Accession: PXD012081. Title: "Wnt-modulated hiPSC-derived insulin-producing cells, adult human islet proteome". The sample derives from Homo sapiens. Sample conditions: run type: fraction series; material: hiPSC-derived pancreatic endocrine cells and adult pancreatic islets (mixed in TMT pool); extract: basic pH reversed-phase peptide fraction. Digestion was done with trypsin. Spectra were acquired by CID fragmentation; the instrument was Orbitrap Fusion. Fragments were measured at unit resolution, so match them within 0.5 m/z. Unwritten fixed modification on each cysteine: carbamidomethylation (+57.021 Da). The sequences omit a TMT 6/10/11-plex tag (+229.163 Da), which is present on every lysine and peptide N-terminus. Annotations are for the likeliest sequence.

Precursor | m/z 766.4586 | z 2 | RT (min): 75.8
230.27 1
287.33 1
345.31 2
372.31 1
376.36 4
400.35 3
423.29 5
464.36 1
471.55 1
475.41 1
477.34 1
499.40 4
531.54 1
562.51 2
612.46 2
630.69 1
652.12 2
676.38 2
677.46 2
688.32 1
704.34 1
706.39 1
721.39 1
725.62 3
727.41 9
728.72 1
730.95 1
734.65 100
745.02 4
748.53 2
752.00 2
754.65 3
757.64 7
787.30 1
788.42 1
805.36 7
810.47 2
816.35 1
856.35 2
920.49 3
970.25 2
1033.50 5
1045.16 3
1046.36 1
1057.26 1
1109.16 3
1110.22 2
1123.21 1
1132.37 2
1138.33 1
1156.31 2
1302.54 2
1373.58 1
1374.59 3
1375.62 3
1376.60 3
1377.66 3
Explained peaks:
376.36	y1+
676.38	y4+
805.36	y5+
920.49	y6+
1033.50	y7+
400.35	b2+
499.40	b3+
727.41	b5+
757.64	parent-H2O++
Best hit: GLVLDENSVK (high, 99%)
PTMs: only the fixed ones
Chemical formula: C62[13C]8H120N14[15N]2O21
Mass error: +0.2 ppm
Cleavages seen: 6 of 9
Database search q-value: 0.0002
Protein match: Extracellular matrix organizing protein FRAS1 (FRAS1, Q86XX4)
Neutral mass: 1530.903 Da
Residues the ladder does not order: G1-L2, N7-V9